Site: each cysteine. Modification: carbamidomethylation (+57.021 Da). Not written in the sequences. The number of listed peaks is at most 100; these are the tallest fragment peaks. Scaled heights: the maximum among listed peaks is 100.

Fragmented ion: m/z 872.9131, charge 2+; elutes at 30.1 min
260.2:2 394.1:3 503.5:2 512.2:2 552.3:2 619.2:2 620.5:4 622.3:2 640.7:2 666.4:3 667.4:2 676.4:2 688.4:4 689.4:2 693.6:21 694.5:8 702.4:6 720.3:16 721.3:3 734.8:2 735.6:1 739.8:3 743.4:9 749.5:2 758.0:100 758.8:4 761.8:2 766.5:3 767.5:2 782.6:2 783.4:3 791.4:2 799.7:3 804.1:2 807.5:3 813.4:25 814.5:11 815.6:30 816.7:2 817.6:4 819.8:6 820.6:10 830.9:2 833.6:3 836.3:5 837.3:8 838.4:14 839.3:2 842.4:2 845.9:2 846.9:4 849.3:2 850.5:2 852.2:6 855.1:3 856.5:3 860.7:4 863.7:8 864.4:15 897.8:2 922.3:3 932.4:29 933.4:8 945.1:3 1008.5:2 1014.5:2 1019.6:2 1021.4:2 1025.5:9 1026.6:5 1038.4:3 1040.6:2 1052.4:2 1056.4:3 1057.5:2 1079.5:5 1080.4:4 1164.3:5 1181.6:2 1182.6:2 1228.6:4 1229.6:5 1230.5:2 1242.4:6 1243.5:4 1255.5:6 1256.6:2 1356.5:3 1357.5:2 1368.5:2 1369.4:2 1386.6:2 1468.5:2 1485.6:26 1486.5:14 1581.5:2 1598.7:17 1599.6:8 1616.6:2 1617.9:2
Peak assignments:
260.2: y2 +LK
666.4: y5 +YNE
813.4: y6 +F
1025.5: y8 +PD
1181.6: y9 +R
758.0: y12^2+ +YAV
815.6: y13^2+ +D
394.1: b3 +DDY
720.3: b6 +AVR
932.4: b8 +PD
1079.5: b9 +F
1242.4: b10 +Y
1356.5: b11 +N
1485.6: b12 +E
743.4: b12^2+
1598.7: b13 +L
702.4: b6-H2O
863.7: precursor-H2O^2+
721.3: b6 iso1
814.5: y6 iso1
933.4: b8 iso1
1026.6: y8 iso1
1080.4: b9 iso1
1182.6: y9 iso1
1243.5: b10 iso1
1357.5: b11 iso1
1486.5: b12 iso1
1599.6: b13 iso1
Best match: DDYAVRPDFYNELK (very strong)
PTMs: none | Precursor mass error: +0.7 ppm | Matched intensity: 59% | Neutral mass: 1743.812 Da | Order taken from the database: A4-V5, P7-D8

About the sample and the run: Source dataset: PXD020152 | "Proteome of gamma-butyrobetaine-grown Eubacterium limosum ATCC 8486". Sample species: Eubacterium limosum. Recorded for this sample: strain: ATCC 8486; genome: CP019962.1; material: cells; treatment: gamma-butyrobetaine as growth substrate; dose: 50 mM; medium: defined anaerobic low salt medium. The digestion used trypsin. Mass spectrometer: Orbitrap Fusion. Fragment m/z values are accurate only to about 0.5.